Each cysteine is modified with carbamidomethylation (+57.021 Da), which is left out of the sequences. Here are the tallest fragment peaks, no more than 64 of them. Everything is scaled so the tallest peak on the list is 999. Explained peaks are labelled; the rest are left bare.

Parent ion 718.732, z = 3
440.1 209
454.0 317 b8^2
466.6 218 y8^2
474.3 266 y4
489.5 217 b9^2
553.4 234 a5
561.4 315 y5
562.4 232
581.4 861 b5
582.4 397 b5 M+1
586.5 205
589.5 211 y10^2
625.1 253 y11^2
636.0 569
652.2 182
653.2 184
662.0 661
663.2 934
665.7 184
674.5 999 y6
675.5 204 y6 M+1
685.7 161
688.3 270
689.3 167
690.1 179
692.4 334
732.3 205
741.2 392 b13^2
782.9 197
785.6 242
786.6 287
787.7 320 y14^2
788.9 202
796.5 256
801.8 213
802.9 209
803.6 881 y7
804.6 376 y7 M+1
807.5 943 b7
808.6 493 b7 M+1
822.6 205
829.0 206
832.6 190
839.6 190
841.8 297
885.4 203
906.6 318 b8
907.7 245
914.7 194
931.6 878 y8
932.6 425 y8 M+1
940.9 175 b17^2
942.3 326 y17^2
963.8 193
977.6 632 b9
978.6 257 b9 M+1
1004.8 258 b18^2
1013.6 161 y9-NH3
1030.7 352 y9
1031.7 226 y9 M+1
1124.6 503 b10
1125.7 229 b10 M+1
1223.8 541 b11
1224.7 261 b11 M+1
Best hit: RDVPLPEVAFVKELSAQQK
Assignment confidence: near certain
Other contenders: nothing close
Modified residues: none | Molecular formula: C97H160N26O29 | Share of listed intensity explained: 62% | Cleavages seen: 13 of 18 | Observed mass: 2153.174 Da | Order taken from the database: R1-D2, V3-L5, P6-E7, A16-Q17

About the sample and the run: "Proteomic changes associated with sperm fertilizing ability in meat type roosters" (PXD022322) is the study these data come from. The sample was sourced from Gallus gallus. The sample: material: spermatozoa. The digest was prepared with trypsin. Mass spectrometer: LTQ Orbitrap Velos. Low-resolution MS/MS; allow 0.5 m/z on fragment masses.